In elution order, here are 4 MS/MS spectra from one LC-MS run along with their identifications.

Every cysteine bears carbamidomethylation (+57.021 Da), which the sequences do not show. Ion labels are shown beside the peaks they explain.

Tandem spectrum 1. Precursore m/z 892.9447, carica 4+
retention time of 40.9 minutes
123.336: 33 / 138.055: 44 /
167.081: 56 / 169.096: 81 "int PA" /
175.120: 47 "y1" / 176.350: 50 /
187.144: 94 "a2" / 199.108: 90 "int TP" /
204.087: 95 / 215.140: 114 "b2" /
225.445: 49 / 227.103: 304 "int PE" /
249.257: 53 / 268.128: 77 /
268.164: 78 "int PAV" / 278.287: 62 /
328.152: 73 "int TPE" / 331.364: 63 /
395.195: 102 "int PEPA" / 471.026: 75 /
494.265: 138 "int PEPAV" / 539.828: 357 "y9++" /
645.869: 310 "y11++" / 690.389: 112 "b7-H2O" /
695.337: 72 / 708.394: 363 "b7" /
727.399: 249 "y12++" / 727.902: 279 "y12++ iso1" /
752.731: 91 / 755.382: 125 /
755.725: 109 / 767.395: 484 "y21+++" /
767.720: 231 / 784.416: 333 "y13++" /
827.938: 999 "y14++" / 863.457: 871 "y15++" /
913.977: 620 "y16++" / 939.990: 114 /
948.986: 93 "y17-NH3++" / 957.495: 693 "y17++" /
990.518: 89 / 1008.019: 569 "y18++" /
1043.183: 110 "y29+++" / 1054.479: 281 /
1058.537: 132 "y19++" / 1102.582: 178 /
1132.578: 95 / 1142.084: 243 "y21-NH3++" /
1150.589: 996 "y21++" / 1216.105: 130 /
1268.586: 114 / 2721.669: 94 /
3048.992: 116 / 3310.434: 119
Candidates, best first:
  ITPEPAVSNTEEPSTTSTASNYPDVLTRPSLHR at M+1, 85%
Chemical formula: C152H243N43O56
Taxon: Homo sapiens
Observed mass: 3567.750 Da (M+1 peak)

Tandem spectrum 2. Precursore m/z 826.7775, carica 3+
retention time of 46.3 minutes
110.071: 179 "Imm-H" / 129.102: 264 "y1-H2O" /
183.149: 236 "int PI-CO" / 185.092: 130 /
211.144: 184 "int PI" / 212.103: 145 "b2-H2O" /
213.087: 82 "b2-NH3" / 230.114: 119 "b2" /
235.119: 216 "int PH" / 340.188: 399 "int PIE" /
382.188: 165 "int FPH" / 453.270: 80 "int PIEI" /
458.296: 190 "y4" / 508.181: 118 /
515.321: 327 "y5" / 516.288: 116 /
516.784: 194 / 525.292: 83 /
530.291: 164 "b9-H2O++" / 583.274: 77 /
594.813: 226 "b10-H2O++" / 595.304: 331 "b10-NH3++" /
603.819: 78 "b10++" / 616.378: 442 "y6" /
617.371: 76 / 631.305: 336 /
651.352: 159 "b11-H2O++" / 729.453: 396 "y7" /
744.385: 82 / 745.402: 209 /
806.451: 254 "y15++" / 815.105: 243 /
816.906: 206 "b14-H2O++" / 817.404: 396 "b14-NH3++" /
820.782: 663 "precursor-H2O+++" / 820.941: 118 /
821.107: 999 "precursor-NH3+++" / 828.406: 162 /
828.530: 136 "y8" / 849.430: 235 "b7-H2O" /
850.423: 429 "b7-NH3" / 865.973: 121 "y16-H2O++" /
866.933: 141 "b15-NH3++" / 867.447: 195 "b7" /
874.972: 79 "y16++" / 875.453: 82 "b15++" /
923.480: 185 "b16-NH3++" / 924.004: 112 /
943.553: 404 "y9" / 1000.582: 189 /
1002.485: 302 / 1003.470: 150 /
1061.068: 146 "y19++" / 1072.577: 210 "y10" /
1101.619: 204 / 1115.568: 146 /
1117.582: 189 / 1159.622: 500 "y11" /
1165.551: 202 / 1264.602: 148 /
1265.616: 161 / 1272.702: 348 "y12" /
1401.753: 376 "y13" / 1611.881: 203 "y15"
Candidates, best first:
  QTQKFPHPIEISEDVITGPTIK, 99%
Chemical formula: C112H180N28O35
Taxon: Homo sapiens
Observed mass: 2477.311 Da

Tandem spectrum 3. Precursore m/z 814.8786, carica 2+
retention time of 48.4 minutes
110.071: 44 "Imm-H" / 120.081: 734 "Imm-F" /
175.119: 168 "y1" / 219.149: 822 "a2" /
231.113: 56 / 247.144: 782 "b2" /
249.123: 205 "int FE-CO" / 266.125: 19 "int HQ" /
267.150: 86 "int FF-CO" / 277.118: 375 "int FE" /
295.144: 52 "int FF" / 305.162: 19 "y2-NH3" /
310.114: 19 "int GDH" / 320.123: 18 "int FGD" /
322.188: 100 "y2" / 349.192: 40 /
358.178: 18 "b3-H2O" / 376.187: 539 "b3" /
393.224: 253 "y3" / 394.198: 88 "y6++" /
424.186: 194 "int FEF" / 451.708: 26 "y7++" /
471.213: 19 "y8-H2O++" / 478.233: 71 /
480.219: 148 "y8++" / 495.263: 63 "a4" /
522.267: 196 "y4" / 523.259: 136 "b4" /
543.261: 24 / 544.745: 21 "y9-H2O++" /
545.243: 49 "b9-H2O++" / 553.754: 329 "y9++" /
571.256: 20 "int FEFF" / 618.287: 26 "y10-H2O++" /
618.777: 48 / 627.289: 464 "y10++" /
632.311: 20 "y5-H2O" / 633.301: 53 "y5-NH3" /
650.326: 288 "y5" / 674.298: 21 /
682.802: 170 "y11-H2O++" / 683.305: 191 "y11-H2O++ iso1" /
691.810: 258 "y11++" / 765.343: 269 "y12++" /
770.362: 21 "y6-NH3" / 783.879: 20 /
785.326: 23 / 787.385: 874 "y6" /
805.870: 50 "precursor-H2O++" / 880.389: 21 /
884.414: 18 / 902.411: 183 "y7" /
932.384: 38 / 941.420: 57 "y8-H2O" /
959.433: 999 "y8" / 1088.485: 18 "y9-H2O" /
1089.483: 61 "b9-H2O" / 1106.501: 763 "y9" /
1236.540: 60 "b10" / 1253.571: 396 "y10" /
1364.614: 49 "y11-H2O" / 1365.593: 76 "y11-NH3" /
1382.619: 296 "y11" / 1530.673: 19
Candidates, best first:
  VFEFFGDHQEAFR, 99%
Chemical formula: C77H101N19O21
Taxon: Homo sapiens
Observed mass: 1627.743 Da

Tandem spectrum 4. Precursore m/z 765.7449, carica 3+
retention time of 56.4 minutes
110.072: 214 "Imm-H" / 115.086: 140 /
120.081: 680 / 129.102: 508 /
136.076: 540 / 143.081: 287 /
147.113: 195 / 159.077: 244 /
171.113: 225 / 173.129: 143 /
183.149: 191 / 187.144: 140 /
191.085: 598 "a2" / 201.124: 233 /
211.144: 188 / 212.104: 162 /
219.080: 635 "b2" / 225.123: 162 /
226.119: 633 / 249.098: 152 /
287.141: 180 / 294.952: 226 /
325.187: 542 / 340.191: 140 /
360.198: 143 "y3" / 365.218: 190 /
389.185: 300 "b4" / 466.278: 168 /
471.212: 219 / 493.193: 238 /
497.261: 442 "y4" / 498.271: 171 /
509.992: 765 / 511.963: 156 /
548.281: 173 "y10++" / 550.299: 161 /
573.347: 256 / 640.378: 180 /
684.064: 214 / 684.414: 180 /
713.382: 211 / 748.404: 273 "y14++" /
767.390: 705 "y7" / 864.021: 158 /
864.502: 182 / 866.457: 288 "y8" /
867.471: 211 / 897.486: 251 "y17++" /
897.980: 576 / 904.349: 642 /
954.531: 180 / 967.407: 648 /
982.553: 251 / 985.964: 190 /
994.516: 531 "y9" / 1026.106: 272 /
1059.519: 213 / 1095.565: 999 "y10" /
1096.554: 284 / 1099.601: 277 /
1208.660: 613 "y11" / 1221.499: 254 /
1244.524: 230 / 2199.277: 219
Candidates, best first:
  SMLGLGQLSTVITQVNGVHANR, 99%
Chemical formula: C97H167N31O31S
Taxon: Homo sapiens
Observed mass: 2294.213 Da

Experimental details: This sample is of Homo sapiens origin. Proteolytic enzyme: trypsin. The spectra were recorded with HCD fragmentation.